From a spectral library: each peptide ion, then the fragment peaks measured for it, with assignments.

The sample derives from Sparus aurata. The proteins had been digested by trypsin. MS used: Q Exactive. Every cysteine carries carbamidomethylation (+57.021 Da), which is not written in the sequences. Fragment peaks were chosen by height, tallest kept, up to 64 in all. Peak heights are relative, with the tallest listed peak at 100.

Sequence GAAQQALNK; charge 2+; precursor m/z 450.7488
70.066: 100
72.082: 40
74.061: 17
84.045: 33 imm(Q-NH3)
84.082: 43 imm(K-NH3)
86.097: 43 imm(L/I)
87.056: 12 imm(N)
89.072: 26
101.072: 98 a2
102.056: 11
110.072: 77
115.087: 16 int(AA-CO)
120.082: 10
126.056: 10
127.087: 12
129.067: 93 b2
129.103: 73 y1-H2O
130.087: 23 y1-NH3
130.098: 13
136.076: 17
143.082: 7 int(AA)
143.118: 6
147.113: 40 y1
155.082: 30
157.134: 7 int(AL-CO)
175.120: 17
178.051: 8
183.077: 12
185.129: 7 int(AL)
193.098: 6
200.104: 61 b3
217.130: 13
226.119: 15
239.114: 9
240.099: 18
244.130: 15 y2-NH3
253.095: 6
261.157: 54 y2
311.137: 23 b4-NH3
325.199: 9
328.163: 10 b4
333.683: 9
341.220: 11
342.196: 20
351.202: 8 y6^2
355.071: 8
369.694: 12
374.241: 18 y3
378.208: 6 y7-NH3^2
382.173: 6
442.255: 7
445.280: 35 y4
453.236: 7
468.204: 8
509.758: 6
524.748: 6
525.249: 9
555.327: 11
556.312: 17 y5-NH3
573.337: 28 y5
684.370: 19 y6-NH3
701.395: 7 y6
734.133: 7
772.429: 7 y7
Certainty: 99%

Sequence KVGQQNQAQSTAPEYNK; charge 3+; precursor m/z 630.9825
136.076: 39 imm(Y)
147.113: 20 y1
155.082: 10
169.061: 9
171.077: 15
175.119: 15
186.088: 15
196.553: 10
199.108: 11
200.103: 14
207.112: 12
216.098: 16
226.083: 12
226.119: 12
227.103: 23
242.114: 16
243.109: 23
243.145: 16 y2-H2O
251.151: 13
297.120: 10
325.661: 14 y5^2
328.179: 10 b6^2
336.694: 15
354.143: 11
389.709: 15
390.166: 12 int(PEY)
392.711: 11
396.703: 14
405.219: 13
413.216: 17 int(VGQQ)
413.252: 13 b4
424.219: 18 y3
428.188: 9 int(GQQN)
428.230: 16
504.210: 11 int(PEYN)
513.724: 12
527.258: 10
552.250: 11
552.317: 14
598.653: 10
599.804: 57
614.290: 10
650.316: 100 y5
721.353: 39 y6
726.352: 9
769.436: 9
778.411: 85
814.290: 9
822.399: 22 y7
849.447: 14
854.448: 18 b8
876.328: 10
896.436: 9
897.442: 10
909.434: 51 y8
962.439: 13
983.496: 9
1010.539: 12
1020.464: 10 y9-NH3
1025.441: 11
1026.441: 11
1037.518: 15
1148.564: 10
1296.178: 10
Certainty: 99%

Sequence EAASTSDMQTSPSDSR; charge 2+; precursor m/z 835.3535
120.238: 11
126.055: 21
138.055: 58
143.967: 13
144.405: 14
151.350: 13
168.065: 39
171.076: 13
173.092: 12 a2
175.119: 16 y1
183.076: 18 b2-H2O
201.087: 45 b2
204.063: 13
204.086: 27
254.113: 22 b3-H2O
262.150: 82 y2
270.107: 16
272.123: 24 b3
274.091: 39
290.295: 13
299.134: 17
299.735: 13
353.145: 20
366.140: 20
368.422: 15
371.155: 22
385.943: 15
404.225: 20
424.181: 29
433.273: 16
471.182: 23
472.204: 16
499.177: 21
513.916: 14
561.262: 100 y5
587.024: 14
644.248: 15 b7-H2O
648.292: 59 y6
680.665: 13
749.340: 82 y7
846.404: 20
849.443: 25
877.400: 38 y8
945.082: 16
1008.436: 44 y9
1008.535: 15
1072.499: 94
1121.569: 17
1123.469: 31 y10
1178.585: 36
1210.501: 54 y11
1214.111: 15
1278.628: 18
1396.371: 15
1398.579: 19 y13
Certainty: 99%

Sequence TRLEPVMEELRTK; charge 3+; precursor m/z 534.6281
110.561: 7
113.953: 6
115.074: 6
118.329: 9
120.081: 13
127.027: 7
128.107: 14
129.102: 13 y1-H2O
146.042: 7
172.311: 9
173.128: 100
201.123: 18
204.134: 8
214.303: 8
216.684: 8
283.041: 9
299.171: 14 b5^2
317.218: 13
320.496: 9
323.582: 8
367.663: 7
371.238: 9 b3
387.071: 7
418.264: 10
478.150: 9
500.281: 25 b4
548.905: 9
597.335: 10 b5
625.839: 8
646.380: 9 y5
652.367: 18
668.409: 23 a6
696.402: 17 b6
775.429: 15 y6
827.438: 16 b7
867.457: 30
868.449: 30
893.980: 8
906.468: 17 y7
1065.456: 10
1266.079: 10
1335.368: 9
1429.560: 10
Certainty: 99%